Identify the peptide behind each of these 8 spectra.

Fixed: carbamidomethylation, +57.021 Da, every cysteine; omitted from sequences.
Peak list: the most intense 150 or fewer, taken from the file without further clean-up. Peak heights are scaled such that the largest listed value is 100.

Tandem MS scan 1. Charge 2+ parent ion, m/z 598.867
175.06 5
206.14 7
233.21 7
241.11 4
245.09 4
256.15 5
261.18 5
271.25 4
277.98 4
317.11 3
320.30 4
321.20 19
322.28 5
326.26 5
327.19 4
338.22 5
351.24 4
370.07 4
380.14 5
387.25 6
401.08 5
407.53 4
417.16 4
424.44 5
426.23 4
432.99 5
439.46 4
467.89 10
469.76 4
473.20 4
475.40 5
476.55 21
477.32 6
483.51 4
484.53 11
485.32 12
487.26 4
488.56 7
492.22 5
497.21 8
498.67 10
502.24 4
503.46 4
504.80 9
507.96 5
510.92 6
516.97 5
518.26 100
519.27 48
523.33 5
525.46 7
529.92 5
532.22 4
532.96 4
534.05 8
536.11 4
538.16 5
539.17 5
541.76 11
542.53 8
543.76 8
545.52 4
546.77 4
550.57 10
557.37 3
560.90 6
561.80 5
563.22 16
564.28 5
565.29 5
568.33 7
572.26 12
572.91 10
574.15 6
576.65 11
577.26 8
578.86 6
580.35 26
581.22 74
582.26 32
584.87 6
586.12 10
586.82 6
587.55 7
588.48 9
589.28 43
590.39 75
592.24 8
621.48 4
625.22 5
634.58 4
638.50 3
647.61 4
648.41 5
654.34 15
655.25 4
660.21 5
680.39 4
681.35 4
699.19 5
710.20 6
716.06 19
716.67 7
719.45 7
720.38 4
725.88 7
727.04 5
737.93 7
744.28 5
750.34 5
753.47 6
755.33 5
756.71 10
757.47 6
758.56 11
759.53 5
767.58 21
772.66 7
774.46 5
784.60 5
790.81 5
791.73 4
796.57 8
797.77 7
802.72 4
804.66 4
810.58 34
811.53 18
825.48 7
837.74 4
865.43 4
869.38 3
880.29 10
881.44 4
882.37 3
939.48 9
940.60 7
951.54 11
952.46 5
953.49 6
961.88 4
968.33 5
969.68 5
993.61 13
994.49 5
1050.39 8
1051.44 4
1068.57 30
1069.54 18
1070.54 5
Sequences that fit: {"KEEPGLLLLGK": "99%"}
Modified residues: none
Share of listed intensity explained: 13%
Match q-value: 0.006
Protein: Electron transfer flavoprotein subunit beta (KP509_10G051300, A0A8T2TVU6)
Location: 107-117
Species: Ceratopteris richardii
Marked peaks: 810.58 y8, 1068.57 y10, 767.58 b7, 1069.54 y10 isotope, 811.53 y8 isotope, 654.34 b6, 993.61 b9, 939.48 y9, 387.25 b3, 994.49 b9 isotope, 655.25 b6 isotope, 241.11 b2-NH3

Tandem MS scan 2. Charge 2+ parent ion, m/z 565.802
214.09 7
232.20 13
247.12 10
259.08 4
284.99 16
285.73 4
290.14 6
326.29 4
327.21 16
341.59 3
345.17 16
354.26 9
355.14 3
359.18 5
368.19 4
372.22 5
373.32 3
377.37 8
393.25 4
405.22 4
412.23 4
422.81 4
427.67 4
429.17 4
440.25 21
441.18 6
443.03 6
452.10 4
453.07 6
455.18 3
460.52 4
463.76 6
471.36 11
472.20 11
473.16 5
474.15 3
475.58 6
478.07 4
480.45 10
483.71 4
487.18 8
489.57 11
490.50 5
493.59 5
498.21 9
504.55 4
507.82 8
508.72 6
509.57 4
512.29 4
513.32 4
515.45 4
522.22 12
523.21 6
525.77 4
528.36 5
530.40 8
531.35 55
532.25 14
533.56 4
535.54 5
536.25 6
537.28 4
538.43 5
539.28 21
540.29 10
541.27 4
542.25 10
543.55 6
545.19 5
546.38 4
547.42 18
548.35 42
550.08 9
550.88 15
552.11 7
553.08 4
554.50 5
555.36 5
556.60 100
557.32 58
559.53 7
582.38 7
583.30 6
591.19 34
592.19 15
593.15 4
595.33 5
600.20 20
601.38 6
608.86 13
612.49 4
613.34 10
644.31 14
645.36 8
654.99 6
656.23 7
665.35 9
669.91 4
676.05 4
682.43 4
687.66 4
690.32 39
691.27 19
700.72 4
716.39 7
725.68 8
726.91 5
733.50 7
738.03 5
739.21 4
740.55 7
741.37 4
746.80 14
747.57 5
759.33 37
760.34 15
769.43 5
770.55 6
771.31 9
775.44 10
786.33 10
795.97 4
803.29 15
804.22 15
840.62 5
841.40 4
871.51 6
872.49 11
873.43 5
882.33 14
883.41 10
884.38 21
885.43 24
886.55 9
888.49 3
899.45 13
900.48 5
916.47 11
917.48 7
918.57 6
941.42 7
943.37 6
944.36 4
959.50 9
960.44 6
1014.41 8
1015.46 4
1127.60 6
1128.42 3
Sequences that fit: {"GNSLDIWLGR": "99%"}
Modified residues: none
Share of listed intensity explained: 29%
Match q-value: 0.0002
Protein: Stress enhanced protein 1, chloroplastic (KP509_10G038300, A0A8T2TV26)
Location: 79-88
Species: Ceratopteris richardii
Marked peaks: 556.60 parent-H2O^2, 531.35 y4, 759.33 y6, 600.20 b6, 345.17 y3, 327.21 y3-H2O, 760.34 y6 isotope, 644.31 y5, 882.33 b8-NH3, 532.25 y4 isotope, 232.20 y2, 899.45 b8, 872.49 y7, 480.45 y8^2, 786.33 b7, 959.50 y8, 487.18 b5, 214.09 y2-H2O, 941.42 y8-H2O, 601.38 b6 isotope, 960.44 y8 isotope, 873.43 y7 isotope, 900.48 b8 isotope, 259.08 b3

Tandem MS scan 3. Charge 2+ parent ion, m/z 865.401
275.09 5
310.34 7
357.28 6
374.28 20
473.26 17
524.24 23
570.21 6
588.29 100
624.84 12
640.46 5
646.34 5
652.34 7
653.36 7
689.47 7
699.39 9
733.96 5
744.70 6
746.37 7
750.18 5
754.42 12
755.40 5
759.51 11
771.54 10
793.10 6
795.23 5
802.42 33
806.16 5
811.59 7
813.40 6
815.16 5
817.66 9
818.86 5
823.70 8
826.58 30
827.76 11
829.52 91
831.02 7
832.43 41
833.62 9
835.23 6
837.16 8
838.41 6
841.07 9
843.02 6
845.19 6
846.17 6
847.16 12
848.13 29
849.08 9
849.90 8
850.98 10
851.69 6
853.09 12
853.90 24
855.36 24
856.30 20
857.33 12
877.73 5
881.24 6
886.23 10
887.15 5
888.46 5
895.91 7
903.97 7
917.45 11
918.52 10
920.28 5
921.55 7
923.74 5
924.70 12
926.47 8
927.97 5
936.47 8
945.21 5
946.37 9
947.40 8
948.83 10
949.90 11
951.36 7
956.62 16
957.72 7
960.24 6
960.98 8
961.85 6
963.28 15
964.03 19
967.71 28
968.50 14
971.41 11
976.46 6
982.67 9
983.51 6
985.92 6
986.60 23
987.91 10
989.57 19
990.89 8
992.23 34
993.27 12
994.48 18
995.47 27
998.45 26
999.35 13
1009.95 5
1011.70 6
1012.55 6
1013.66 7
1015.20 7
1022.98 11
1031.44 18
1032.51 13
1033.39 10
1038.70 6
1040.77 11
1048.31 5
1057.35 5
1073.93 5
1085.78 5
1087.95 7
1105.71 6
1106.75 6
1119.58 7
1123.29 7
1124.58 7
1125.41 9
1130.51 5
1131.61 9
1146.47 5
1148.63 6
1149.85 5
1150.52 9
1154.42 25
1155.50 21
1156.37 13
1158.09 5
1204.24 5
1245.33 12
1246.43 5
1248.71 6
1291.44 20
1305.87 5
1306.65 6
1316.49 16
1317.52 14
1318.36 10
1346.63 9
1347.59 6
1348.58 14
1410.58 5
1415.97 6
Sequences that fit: {"GWAVADVNYGGSTGYGR": "90%"}
Modified residues: none
Share of listed intensity explained: 6%
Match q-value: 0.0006
Protein: Peptidase S9 prolyl oligopeptidase catalytic domain-containing protein (KP509_03G055600, A0A8T2V7W9)
Location: 524-540
Species: Ceratopteris richardii
Marked peaks: 1031.44 y10, 1316.49 y13, 1032.51 y10 isotope, 754.42 y8, 917.45 y9, 699.39 b7, 813.40 b8, 976.46 b9, 1130.51 y11, 755.40 y8 isotope

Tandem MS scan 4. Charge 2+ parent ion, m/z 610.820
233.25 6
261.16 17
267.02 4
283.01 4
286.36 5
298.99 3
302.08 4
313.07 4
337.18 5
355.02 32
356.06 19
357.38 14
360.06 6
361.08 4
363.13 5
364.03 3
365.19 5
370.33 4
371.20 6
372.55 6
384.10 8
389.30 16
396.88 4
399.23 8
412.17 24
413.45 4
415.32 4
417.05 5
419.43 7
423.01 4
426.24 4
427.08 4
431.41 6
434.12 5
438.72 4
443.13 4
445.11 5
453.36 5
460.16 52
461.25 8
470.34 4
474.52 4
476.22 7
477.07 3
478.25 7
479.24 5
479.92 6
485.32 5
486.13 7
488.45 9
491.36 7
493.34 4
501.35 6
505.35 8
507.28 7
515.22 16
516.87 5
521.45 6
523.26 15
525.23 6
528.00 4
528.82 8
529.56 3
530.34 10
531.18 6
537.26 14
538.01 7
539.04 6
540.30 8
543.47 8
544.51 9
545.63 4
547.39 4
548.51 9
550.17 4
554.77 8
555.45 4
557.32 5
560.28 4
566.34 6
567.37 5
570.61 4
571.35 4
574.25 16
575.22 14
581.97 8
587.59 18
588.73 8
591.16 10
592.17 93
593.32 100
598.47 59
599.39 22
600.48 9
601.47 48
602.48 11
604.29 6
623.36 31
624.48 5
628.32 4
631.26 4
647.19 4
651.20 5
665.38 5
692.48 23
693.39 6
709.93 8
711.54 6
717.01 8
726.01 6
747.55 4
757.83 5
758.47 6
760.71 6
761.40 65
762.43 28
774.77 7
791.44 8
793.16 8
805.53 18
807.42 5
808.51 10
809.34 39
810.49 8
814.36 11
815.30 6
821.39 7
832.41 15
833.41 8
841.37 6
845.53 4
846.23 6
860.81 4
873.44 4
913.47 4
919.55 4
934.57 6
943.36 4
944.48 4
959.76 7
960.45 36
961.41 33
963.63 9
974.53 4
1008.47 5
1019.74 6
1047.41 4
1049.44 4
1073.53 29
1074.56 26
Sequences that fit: {"IQGIWYAQLE": "99%"}
Modified residues: none
Share of listed intensity explained: 28%
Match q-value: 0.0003
Protein: 33 kDa subunit of oxygen evolving system of photosystem II (KP509_13G017600, A0A8T2TH01)
Location: 321-330
Species: Ceratopteris richardii
Marked peaks: 761.40 b6, 460.16 y4, 601.47 parent-H2O^2, 809.34 y6, 960.45 b8, 623.36 y5, 1073.53 b9, 762.43 b6 isotope, 412.17 b4, 261.16 y2, 389.30 y3, 832.41 b7, 814.36 b7-H2O, 833.41 b7 isotope, 810.49 y6 isotope, 461.25 y4 isotope, 371.20 y3-H2O, 624.48 y5 isotope

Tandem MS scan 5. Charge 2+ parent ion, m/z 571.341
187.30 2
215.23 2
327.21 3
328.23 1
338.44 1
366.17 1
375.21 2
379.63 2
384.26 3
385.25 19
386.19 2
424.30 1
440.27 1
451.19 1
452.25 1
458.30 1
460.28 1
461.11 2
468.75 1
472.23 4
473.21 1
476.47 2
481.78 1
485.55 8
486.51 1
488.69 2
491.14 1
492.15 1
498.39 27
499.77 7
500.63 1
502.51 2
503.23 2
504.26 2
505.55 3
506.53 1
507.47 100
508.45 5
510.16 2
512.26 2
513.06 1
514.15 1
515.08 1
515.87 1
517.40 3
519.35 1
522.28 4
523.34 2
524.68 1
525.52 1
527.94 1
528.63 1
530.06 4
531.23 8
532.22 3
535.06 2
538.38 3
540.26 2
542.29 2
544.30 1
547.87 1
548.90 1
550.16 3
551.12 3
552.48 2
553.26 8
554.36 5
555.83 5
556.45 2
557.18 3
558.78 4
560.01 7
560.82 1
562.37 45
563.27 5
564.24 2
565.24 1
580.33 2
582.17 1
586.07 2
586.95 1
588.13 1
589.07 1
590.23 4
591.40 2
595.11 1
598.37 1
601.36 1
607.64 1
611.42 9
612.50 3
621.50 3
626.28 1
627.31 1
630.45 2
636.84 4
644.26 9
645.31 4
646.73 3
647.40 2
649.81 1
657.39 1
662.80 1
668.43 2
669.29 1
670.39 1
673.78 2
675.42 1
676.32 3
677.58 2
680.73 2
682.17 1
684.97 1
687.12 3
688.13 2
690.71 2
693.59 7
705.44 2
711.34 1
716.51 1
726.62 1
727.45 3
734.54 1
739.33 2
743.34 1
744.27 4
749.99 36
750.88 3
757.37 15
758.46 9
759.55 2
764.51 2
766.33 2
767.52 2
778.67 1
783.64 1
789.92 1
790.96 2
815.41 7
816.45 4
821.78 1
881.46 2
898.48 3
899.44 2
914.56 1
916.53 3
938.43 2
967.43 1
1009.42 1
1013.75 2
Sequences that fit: {"GAPTGFIIPIR": "99%"}
Modified residues: none
Share of listed intensity explained: 48%
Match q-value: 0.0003
Protein: formate--tetrahydrofolate ligase (KP509_34G019000, A0A8T2QIR7)
Location: 579-589
Species: Ceratopteris richardii
Marked peaks: 507.47 y9^2, 562.37 parent-H2O^2, 498.39 y4, 385.25 y3, 757.37 b8, 644.26 b7, 758.46 y6, 611.42 y5, 531.23 b6, 815.41 y7, 816.45 y7 isotope, 645.31 b7 isotope, 384.26 b5, 532.22 b6 isotope, 612.50 y5 isotope, 327.21 b4, 916.53 y8, 898.48 y8-H2O, 739.33 b8-H2O, 759.55 y6 isotope, 386.19 y3 isotope

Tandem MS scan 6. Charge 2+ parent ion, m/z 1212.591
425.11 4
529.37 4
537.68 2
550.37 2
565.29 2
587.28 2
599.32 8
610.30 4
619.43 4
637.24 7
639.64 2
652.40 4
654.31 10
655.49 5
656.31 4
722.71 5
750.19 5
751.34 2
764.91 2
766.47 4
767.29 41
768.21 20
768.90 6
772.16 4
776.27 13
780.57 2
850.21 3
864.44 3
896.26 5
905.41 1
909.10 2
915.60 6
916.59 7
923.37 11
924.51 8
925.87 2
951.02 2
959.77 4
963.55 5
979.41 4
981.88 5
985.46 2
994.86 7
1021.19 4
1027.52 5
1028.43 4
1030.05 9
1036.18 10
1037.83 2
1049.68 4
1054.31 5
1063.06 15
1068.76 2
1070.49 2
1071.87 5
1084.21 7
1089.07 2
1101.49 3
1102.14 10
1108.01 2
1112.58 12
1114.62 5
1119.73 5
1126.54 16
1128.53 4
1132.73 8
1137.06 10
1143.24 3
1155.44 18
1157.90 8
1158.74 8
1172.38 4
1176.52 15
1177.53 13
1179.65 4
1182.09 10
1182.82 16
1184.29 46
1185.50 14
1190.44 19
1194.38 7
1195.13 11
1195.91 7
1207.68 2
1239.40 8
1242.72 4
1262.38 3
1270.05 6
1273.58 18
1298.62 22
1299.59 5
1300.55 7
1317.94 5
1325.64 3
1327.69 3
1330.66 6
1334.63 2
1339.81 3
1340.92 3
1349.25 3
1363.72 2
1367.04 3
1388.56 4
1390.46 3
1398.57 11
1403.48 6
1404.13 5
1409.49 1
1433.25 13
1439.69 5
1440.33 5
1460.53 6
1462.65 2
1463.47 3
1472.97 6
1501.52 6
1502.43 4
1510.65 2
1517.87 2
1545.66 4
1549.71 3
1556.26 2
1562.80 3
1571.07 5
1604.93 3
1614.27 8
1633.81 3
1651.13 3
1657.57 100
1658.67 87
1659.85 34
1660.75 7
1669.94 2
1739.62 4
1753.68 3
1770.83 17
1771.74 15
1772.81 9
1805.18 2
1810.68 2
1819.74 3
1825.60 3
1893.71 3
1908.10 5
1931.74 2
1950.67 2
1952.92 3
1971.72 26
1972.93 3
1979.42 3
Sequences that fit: {"DPQLEALPYVDFLFGNETEAR": "90%"}
Modified residues: none
Share of listed intensity explained: 35%
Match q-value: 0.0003
Protein: Adenosine kinase (KP509_22G070900, A0A8T2S685)
Location: 208-228
Species: Ceratopteris richardii
Marked peaks: 1657.57 y14, 1658.67 y14 isotope, 767.29 b7, 1298.62 y11, 768.21 b7 isotope, 1155.44 y20^2, 1770.83 y15, 1126.54 b10, 1771.74 y15 isotope, 776.27 y7, 923.37 y8, 654.31 b6, 637.24 b6-NH3, 1027.52 b9, 655.49 b6 isotope, 1299.59 y11 isotope, 1028.43 b9 isotope, 1388.56 b12, 864.44 b8, 1952.92 y17-H2O, 565.29 b5-H2O, 587.28 y5-H2O, 905.41 y8-H2O

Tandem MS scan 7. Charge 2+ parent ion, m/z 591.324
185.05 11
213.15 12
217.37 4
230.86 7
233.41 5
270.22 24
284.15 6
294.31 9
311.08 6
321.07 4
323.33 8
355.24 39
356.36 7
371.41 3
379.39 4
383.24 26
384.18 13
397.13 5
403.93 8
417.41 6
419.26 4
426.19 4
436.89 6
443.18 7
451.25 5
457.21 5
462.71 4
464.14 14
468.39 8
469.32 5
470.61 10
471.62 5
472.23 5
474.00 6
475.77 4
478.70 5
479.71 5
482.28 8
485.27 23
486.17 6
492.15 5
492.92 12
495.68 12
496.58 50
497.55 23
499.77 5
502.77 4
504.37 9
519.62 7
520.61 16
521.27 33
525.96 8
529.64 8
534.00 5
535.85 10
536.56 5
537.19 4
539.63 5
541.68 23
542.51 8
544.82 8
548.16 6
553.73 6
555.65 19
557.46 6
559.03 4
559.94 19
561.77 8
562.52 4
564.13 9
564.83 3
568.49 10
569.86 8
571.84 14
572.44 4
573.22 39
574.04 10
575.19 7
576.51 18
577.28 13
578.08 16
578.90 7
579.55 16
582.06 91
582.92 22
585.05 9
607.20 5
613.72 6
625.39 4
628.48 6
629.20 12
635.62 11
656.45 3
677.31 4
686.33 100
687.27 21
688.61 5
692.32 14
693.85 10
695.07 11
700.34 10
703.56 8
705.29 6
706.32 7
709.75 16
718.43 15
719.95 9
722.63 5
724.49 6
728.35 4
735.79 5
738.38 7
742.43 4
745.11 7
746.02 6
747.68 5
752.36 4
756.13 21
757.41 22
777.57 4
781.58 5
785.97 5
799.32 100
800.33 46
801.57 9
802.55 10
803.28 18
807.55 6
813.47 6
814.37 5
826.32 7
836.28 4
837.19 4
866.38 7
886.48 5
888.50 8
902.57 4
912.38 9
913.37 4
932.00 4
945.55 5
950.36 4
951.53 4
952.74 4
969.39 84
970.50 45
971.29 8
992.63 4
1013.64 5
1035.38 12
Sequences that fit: {"VLGILGM[Oxidation]MGFK": "98%"}
Modified residues: oxidation on M7
Share of listed intensity explained: 38%
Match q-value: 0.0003
Protein: Heterokaryon incompatibility domain-containing protein (KP509_17G057800, A0A8T2SX82)
Location: 319-329
Species: Ceratopteris richardii
Marked peaks: 686.33 y6, 799.32 y7, 582.06 parent-H2O^2, 969.39 y9, 800.33 y7 isotope, 970.50 y9 isotope, 355.24 a4, 383.24 b4, 270.22 b3, 485.27 y9^2, 687.27 y6 isotope, 629.20 y5, 213.15 b2, 700.34 b7, 912.38 y8, 294.31 y2, 468.39 a5, 482.28 y4, 888.50 b9, 813.47 b8-H2O, 913.37 y8 isotope

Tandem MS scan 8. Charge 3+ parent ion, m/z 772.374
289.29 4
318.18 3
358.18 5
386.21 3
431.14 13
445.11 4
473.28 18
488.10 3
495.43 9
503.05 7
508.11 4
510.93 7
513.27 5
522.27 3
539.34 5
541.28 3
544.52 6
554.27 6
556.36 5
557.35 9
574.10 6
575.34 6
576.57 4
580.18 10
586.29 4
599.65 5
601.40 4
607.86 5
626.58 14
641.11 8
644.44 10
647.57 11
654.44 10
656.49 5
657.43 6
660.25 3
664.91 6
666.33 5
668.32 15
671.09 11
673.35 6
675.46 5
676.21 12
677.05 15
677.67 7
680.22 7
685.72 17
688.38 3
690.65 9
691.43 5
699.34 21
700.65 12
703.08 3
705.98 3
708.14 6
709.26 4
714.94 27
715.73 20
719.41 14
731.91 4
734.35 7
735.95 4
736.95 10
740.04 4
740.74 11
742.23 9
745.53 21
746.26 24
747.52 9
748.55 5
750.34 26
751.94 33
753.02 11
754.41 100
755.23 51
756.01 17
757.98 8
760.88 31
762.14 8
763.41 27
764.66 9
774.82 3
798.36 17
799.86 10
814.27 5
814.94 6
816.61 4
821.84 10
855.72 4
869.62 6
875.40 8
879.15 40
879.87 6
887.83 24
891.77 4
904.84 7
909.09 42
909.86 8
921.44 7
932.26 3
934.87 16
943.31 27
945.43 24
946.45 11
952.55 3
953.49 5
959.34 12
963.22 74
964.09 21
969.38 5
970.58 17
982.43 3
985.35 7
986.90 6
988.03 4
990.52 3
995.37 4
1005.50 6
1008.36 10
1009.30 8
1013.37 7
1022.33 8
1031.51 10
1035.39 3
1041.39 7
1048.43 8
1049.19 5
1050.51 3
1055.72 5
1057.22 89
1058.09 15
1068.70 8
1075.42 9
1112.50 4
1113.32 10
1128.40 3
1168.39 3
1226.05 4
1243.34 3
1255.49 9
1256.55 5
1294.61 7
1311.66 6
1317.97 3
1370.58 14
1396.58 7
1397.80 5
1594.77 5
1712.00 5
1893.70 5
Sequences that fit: {"TTDLQEQAPEKEPTTQDQQK": "99%"}
Modified residues: none
Share of listed intensity explained: 24%
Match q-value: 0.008
Protein: Uncharacterized protein (KP509_34G055000, A0A8T2QK62)
Location: 7294-7313
Species: Ceratopteris richardii
Marked peaks: 1057.22 y18^2, 879.15 y15^2, 943.31 y16^2, 714.94 y12^2, 750.34 y13^2, 945.43 y8, 473.28 y8^2, 685.72 b12^2, 798.36 b7-H2O, 677.05 b12-H2O^2, 1370.58 b12, 431.14 b4, 946.45 y8 isotope, 1113.32 b10, 747.52 y6, 557.35 b10^2, 734.35 b13^2, 666.33 y11^2, 748.55 y6 isotope, 688.38 b6, 541.28 b5-H2O, 386.21 y3-NH3, 318.18 b3

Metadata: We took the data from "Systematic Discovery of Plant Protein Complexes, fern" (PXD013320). The sample under study is from Ceratopteris richardii. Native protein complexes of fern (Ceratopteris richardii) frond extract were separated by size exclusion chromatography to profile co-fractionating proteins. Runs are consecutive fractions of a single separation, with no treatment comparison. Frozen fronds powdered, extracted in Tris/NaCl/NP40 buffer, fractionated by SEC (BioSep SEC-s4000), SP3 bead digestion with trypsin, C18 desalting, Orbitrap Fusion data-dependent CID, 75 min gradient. The digest was prepared with trypsin. Analysis was carried out on Orbitrap Fusion. The fragment scans are low resolution (about ±0.5 m/z).